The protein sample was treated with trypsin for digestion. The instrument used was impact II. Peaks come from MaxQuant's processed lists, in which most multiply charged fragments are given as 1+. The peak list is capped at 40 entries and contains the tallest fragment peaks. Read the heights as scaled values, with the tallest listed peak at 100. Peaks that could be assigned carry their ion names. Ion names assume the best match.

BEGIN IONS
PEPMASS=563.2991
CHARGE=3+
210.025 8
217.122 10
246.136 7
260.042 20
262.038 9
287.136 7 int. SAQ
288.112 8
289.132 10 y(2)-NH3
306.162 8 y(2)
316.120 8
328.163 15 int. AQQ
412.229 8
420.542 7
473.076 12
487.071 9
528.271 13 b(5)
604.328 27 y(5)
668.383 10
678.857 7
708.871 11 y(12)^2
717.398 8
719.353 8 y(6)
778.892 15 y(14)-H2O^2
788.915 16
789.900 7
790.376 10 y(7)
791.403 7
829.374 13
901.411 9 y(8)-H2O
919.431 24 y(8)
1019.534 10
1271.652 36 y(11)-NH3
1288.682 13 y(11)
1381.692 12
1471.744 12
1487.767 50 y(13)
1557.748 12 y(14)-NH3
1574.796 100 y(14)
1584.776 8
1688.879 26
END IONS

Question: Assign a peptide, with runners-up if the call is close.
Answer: ISAQQLKEADNAIMR - 0.99